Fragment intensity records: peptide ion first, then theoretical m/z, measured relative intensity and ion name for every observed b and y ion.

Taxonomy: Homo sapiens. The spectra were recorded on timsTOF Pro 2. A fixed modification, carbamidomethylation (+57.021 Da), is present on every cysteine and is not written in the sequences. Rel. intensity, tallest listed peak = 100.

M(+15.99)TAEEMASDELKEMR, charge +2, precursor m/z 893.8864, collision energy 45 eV
306.159 61% (y2)
435.202 58% (y3)
449.170 76% (b4)
563.297 100% (y4)
676.381 88% (y5)
780.290 53% (b7)
805.424 60% (y6)
920.451 27% (y7)
1007.483 63% (y8)
1078.520 97% (y9)
1338.603 73% (y11)

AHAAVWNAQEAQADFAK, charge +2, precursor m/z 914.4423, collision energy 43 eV
351.178 36% (b4)
450.246 100% (b5)
480.245 72% (y4)
551.282 43% (y5)
750.368 49% (b7)
750.378 41% (y7)
821.405 66% (b8)
879.421 16% (y8)
1007.479 36% (y9)
1078.516 57% (y10)
1149.544 61% (b11)
1192.559 63% (y11)
1378.639 50% (y12)

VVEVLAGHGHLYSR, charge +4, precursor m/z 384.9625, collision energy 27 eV
262.151 36% (y2)
328.187 30% (b3)
366.693 45% (y6++)
425.214 9% (y3)
435.222 38% (y7++)
463.733 45% (y8++)
499.252 50% (y9++)
500.272 29% (b10++)
538.298 44% (y4)
555.794 61% (y10++)
605.328 27% (y11++)
675.357 27% (y5)
732.379 100% (y6)
869.438 18% (y7)
926.459 37% (y8)
997.496 72% (y9)
1110.580 34% (y10)

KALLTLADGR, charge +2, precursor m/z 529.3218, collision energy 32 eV
232.140 42% (y2)
313.223 27% (b3)
347.167 32% (y3)
418.204 45% (y4)
426.307 55% (b4)
527.355 26% (b5)
531.289 27% (y5)
632.336 95% (y6)
640.439 44% (b6)
745.420 100% (y7)
826.503 25% (b8)
858.504 55% (y8)
929.541 43% (y9)

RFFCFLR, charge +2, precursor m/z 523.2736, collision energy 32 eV
304.177 48% (b2)
435.271 75% (y3)
451.245 81% (b3)
595.302 55% (y4)
611.276 45% (b4)
742.370 34% (y5)
758.344 36% (b5)
871.428 40% (b6)
889.439 100% (y6)

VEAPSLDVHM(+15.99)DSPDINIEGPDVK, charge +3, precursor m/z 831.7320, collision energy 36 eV
229.118 25% (b2)
300.155 44% (b3)
397.208 33% (b4)
458.261 21% (y4)
484.240 19% (b5)
492.772 28% (y9++)
515.282 21% (y5)
548.261 20% (b10++)
597.324 16% (b6)
598.812 28% (y11++)
605.774 18% (b11++)
642.328 17% (y12++)
644.325 12% (y6)
649.290 21% (b12++)
697.816 12% (b13++)
712.351 12% (b7)
755.330 25% (b14++)
757.409 20% (y7)
811.420 8% (b8)
811.872 21% (b15++)
841.888 28% (y15++)
868.893 26% (b16++)
871.452 17% (y8)
891.422 20% (y16++)
925.435 32% (b17++)
948.479 6% (b9)
948.936 31% (y17++)
984.536 4% (y9)
989.957 12% (b18++)
1005.478 13% (y18++)
1018.467 15% (b19++)
1048.994 27% (y19++)
1097.520 58% (y20++)
1099.563 11% (y10)
1124.507 16% (b21++)
1133.039 100% (y21++)
1196.616 12% (y11)
1197.560 16% (y22++)
1210.541 8% (b11)
1283.648 11% (y12)
1297.573 4% (b12)
1398.675 8% (y13)
1509.653 9% (b14)
1682.769 8% (y15)

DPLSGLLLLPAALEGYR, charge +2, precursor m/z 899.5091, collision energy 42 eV
395.204 100% (y3)
583.309 92% (b6)
696.393 63% (b7)
708.367 28% (y6)
779.405 76% (y7)
809.477 77% (b8)
876.457 81% (y8)
922.561 19% (b9)
989.541 55% (y9)
1102.625 33% (y10)
1215.710 55% (y11)
1328.794 8% (y12)
1385.815 75% (y13)

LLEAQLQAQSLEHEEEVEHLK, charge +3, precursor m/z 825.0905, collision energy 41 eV
227.175 53% (b2)
260.197 38% (y2)
356.218 58% (b3)
397.256 36% (y3)
427.255 38% (b4)
442.230 33% (y7++)
526.298 14% (y4)
555.314 32% (b5)
575.280 87% (y9++)
625.367 28% (y5)
639.802 34% (y10++)
668.398 49% (b6)
696.344 13% (y11++)
739.860 33% (y12++)
754.409 38% (y6)
795.910 38% (b14++)
796.456 29% (b7)
803.889 47% (y13++)
839.408 53% (y14++)
883.452 36% (y7)
903.437 29% (y15++)
959.979 100% (y16++)
1012.495 19% (y8)
1024.008 57% (y17++)
1059.527 33% (y18++)
1124.048 77% (y19++)
1180.590 33% (y20++)
1278.596 20% (y10)
1478.712 15% (y12)

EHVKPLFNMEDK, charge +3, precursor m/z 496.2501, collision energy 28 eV
497.239 74% (y8++)
522.223 26% (y4)
561.287 53% (y9++)
613.305 50% (b10++)
636.266 20% (y5)
670.819 75% (b11++)
783.334 100% (y6)
993.471 36% (y8)